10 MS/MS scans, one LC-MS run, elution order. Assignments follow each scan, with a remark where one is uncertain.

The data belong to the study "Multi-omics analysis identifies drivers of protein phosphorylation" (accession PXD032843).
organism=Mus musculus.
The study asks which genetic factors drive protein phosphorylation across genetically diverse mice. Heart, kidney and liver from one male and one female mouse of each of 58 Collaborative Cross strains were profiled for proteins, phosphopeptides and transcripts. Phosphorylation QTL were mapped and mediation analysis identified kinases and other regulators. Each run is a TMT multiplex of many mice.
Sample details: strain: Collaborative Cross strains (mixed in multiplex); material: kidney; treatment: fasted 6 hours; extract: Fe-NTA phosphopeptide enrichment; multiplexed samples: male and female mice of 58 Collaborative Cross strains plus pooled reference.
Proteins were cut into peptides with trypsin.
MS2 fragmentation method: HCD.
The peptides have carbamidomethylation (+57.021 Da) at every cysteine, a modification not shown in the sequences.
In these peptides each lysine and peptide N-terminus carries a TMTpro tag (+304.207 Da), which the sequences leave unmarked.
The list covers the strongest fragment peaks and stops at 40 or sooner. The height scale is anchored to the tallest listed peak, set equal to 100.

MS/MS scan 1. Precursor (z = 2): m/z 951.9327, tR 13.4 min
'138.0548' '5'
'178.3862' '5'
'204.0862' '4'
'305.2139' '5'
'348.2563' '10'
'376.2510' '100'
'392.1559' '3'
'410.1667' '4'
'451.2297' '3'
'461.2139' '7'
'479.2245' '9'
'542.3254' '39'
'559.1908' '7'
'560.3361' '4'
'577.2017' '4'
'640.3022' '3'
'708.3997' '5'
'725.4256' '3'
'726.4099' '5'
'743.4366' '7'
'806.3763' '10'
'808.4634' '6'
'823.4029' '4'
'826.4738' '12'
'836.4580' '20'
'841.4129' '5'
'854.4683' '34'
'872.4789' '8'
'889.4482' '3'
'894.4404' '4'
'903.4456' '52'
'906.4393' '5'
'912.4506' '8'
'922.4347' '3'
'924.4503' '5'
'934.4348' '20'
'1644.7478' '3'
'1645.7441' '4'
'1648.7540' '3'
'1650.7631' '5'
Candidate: no peptide assigned

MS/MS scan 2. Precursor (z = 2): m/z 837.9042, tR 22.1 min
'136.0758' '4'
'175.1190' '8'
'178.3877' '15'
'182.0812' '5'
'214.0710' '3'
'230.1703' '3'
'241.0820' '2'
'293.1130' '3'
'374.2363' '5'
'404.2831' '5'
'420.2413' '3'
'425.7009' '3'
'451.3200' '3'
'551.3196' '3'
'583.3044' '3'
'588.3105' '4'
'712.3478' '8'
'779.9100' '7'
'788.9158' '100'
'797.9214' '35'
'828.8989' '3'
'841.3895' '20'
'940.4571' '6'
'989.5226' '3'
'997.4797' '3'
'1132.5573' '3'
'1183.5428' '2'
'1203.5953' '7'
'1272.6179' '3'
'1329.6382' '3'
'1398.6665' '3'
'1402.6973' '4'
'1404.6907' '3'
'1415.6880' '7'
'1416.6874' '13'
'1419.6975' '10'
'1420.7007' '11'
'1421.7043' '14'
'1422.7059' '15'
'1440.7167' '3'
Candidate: S[+79.9663]ASNLTELQGDR
Match probability: 90%
Alternatives: -
Molecular formula: C59[13C]7H113N18[15N]2O28P; Mass error: -0.5 ppm; Matched intensity: 39%; Cleavages seen: 4 of 11; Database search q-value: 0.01
Ion assignments:
* 175.1190 = y(1)
* 588.3105 = y(5)
* 788.9158 = p-H3PO4(2+)
* 828.8989 = p-H2O(2+)
* 940.4571 = b(6)-H2O
* 989.5226 = b(7)-H3PO4
* 1132.5573 = y(10)
* 1183.5428 = b(8)-NH3
* 1203.5953 = y(11)
* 1402.6973 = b(11)-H3PO4

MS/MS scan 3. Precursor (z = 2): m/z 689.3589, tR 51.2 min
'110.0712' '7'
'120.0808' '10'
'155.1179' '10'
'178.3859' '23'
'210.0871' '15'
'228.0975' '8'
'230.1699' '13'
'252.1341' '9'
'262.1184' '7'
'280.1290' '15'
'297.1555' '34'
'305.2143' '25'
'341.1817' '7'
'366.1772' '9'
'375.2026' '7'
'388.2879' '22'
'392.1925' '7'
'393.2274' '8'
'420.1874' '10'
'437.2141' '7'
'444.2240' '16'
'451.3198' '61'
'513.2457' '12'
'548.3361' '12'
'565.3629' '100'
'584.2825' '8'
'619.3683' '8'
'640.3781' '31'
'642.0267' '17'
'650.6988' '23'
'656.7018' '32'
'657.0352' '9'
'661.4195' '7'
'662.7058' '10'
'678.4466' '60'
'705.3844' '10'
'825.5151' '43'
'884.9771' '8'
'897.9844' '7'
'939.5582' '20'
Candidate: unidentified

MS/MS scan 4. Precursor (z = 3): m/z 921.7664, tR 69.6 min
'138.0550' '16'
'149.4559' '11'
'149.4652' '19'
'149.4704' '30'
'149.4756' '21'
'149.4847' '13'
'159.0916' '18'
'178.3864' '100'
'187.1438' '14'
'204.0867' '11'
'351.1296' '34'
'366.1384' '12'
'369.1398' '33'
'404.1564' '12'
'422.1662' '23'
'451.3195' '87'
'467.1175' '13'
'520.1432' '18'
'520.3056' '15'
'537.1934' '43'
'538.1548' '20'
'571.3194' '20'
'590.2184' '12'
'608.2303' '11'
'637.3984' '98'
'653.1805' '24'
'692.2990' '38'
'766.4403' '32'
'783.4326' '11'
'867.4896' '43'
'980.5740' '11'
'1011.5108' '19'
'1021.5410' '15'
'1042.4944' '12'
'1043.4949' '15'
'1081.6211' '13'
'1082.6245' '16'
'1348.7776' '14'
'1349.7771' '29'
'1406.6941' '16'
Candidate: none found

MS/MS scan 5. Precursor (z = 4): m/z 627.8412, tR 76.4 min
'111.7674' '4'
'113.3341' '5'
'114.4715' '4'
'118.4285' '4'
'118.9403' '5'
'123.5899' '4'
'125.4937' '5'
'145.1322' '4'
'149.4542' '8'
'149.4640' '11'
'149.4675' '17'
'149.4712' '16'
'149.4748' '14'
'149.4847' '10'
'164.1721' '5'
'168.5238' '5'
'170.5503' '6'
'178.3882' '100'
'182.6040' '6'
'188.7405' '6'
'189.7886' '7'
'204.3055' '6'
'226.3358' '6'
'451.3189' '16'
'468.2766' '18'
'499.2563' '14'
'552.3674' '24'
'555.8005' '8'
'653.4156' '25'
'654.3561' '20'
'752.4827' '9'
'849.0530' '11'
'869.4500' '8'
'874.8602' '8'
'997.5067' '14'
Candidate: YWSQQIEESTTVVTTK
Match probability: 99%
Alternatives: -
Molecular formula: C100[13C]14H180N22[15N]4O36; Mass error: -1.9 ppm; Matched intensity: 34%; Cleavages seen: 8 of 15; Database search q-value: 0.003
Ion assignments:
* 451.3189 = y(1)
* 468.2766 = b(1)
* 499.2563 = internal-QQIE
* 552.3674 = y(2)
* 653.4156 = y(3)
* 654.3561 = b(2)
* 752.4827 = y(4)
* 869.4500 = b(4)
* 997.5067 = b(5)

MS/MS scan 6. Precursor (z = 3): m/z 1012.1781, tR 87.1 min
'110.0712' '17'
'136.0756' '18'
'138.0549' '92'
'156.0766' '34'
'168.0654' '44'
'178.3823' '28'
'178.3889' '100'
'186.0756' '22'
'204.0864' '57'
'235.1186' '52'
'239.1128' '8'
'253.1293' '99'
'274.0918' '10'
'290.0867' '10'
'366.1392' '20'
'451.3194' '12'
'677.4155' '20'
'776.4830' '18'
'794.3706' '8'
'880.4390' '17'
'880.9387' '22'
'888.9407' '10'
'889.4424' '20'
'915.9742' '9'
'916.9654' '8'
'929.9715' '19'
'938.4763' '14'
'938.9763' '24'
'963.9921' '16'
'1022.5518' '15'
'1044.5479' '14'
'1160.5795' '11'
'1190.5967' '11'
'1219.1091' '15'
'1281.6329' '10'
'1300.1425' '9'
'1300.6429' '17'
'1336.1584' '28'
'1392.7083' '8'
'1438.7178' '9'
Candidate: none found

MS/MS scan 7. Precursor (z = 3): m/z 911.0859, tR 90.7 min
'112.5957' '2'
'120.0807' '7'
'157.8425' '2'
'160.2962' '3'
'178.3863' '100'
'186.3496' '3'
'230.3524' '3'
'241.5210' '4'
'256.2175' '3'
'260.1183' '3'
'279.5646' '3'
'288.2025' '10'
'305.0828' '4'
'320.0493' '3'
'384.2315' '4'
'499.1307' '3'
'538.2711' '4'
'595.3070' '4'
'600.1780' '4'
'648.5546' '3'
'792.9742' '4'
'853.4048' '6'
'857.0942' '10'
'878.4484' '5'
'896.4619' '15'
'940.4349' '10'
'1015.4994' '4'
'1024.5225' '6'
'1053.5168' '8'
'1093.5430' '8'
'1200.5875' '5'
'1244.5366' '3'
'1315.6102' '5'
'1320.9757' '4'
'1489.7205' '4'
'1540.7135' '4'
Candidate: SSSGSSVQS[+79.9663]PQDFLSFTDSDLR
Match probability: 90%
Alternatives: -
Molecular formula: C106[13C]7H177N28[15N]2O46P; Mass error: +0.5 ppm; Matched intensity: 31%; Cleavages seen: 9 of 21; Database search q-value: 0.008
Ion assignments:
* 120.0807 = imm. F
* 288.2025 = y(2)
* 853.4048 = y(7)
* 896.4619 = b(7)
* 940.4349 = y(8)
* 1024.5225 = b(8)
* 1053.5168 = y(9)
* 1093.5430 = b(9)-H3PO4
* 1200.5875 = y(10)
* 1315.6102 = y(11)
* 1540.7135 = y(13)

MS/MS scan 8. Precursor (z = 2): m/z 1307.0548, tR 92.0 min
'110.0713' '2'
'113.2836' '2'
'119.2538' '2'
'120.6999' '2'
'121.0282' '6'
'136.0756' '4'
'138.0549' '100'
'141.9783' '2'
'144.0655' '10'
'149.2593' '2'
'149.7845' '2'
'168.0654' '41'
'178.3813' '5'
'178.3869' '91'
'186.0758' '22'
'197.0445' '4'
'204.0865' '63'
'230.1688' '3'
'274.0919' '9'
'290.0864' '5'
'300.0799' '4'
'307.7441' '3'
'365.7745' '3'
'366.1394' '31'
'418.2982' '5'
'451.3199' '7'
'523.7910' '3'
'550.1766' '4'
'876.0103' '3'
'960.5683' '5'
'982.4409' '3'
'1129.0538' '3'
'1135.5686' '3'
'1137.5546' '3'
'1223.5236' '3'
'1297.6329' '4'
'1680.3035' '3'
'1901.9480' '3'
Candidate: no confident match

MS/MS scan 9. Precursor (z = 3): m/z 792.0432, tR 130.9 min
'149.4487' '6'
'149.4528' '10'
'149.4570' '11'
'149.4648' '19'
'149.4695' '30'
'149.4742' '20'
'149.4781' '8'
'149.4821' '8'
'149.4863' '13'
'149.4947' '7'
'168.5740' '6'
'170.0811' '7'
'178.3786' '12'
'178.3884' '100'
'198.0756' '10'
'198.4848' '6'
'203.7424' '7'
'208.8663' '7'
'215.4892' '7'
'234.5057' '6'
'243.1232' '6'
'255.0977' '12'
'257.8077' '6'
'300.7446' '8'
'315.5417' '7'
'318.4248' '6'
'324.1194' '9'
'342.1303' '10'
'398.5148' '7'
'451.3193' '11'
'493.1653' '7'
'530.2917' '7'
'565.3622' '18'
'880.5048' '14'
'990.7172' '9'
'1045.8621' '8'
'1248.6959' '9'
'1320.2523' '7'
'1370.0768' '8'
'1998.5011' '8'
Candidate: unassigned

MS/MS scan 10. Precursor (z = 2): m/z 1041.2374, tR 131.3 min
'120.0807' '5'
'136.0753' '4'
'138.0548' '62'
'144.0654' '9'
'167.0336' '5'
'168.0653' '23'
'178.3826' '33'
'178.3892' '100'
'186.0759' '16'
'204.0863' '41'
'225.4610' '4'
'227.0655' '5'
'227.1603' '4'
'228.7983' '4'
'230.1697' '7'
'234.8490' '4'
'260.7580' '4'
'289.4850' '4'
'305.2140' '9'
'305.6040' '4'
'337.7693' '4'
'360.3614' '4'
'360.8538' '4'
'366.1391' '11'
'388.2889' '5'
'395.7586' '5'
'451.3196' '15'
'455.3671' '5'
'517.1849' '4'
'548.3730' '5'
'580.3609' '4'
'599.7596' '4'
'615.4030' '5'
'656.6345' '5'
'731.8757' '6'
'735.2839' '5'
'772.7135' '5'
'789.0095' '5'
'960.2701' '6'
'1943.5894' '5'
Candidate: unidentified